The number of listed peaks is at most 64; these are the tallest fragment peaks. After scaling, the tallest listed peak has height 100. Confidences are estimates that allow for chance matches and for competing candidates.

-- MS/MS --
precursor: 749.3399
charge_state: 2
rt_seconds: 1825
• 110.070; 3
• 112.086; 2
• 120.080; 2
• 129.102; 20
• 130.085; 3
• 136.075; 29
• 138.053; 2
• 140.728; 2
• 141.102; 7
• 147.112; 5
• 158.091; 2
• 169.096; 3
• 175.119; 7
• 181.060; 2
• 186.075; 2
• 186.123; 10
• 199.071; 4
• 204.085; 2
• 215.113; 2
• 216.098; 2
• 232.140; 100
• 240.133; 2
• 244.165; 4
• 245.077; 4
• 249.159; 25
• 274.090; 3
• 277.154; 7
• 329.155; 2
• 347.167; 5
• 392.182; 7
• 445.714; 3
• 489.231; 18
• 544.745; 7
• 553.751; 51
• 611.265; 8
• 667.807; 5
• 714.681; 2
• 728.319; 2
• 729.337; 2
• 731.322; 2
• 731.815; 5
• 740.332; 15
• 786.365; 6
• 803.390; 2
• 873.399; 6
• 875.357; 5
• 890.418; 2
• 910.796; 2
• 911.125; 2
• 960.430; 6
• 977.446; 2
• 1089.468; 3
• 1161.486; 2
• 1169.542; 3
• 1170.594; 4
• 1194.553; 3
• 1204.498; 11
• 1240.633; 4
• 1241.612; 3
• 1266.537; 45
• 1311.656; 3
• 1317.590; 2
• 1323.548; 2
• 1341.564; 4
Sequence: YLDESSGGWRDGR, 99%
Elemental formula: C63H92N20O23 | Calculated mass: 1496.6644 Da | Precursor error: +0.6 ppm | Share of listed intensity explained: 75% | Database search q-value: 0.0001
Fragment matches:
175.119: y1
232.140: y2
347.167: y3
803.390: y7
890.418: y8
445.714: y8^2
977.446: y9
489.231: y9^2
553.751: y10^2
611.265: y11^2
667.807: y12^2
277.154: b2
392.182: b3
1266.537: b11
1323.548: b12
158.091: y1-NH3
215.113: y2-NH3
329.155: y3-H2O
729.337: y6-NH3
786.365: y7-NH3
873.399: y8-NH3
960.430: y9-NH3
1089.468: y10-NH3
544.745: y10-H2O^2
1204.498: y11-NH3
1317.590: y12-NH3
249.159: a2
740.332: prec-H2O^2
245.077: DE internal
112.086: imm R-NH3
136.075: imm Y

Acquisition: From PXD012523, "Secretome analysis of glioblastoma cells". Organism(s): Homo sapiens. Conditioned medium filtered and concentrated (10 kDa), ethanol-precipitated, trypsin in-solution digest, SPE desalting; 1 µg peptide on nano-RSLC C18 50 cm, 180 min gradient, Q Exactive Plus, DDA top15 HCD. Sample conditions: strain: LN308 glioblastoma cell line; material: conditioned medium (secretome); medium: serum-free DMEM; extract: ethanol-precipitated proteins, tryptic digest. The protease used was trypsin. Fragmentation used: HCD.